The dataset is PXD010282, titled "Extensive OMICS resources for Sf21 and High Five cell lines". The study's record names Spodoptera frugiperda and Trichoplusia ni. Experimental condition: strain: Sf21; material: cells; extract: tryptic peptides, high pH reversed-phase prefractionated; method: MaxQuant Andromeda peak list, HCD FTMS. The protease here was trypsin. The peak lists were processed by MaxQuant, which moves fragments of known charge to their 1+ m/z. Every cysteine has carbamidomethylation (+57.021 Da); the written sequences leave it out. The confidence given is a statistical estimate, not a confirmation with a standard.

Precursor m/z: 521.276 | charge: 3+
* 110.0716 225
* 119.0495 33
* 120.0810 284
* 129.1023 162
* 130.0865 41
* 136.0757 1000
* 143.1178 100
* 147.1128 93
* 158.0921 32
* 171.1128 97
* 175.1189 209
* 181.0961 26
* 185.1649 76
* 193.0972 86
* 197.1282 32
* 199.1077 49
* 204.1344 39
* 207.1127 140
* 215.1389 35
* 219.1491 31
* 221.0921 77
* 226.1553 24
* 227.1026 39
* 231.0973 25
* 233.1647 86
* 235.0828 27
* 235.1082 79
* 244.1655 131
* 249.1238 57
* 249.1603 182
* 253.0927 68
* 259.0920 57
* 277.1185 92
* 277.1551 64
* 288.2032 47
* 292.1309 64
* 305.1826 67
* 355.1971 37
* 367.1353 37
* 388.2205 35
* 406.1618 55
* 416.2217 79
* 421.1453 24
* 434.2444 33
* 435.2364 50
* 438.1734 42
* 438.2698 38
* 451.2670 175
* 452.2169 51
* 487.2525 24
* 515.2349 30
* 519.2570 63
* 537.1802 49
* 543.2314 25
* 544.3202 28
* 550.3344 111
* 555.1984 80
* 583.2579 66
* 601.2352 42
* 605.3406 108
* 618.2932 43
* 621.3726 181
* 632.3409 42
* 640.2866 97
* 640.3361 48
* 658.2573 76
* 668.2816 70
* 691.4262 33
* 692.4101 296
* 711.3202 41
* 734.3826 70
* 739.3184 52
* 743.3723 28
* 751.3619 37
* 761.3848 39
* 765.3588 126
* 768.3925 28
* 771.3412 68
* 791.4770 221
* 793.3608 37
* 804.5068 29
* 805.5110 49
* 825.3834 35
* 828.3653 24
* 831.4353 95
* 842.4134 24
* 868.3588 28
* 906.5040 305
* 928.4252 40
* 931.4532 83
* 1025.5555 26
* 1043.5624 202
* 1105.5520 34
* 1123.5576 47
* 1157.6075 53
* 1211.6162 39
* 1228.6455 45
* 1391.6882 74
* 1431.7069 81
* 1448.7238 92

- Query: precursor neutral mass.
  Take the m/z, subtract 1.00728, multiply what remains by 3, and you get 1560.806 Da.

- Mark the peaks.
  136.08 Y immonium, 906.50 y8, 692.41 y6, 110.07 H immonium, 791.48 y7, 175.12 y1, 1043.56 y9, 249.16 int YI-CO, 621.37 y5, 451.27 y3, 207.11 int YA-CO, 550.33 y4, 143.12 a2, 171.11 b2, 1448.72 y13, 193.10 int GY-CO, 1431.71 y13-NH3, 235.11 int YA, 221.09 int GY, 771.34 b7, 253.09 int HD, 292.13 int GYA, 277.16 int YI, 519.26 b5, 1157.61 y10, 288.20 y2, 1228.65 y11, 438.17 int ANHD, 1211.62 y11-NH3, 367.14 int NHD, 434.24 y3-NH3, 158.09 y1-NH3, 1025.56 y9-H2O

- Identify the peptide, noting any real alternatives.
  {"LGYANHDVAAVYIR": "confident"}

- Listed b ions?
  b2, b5 and b7.

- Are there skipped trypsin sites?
  No.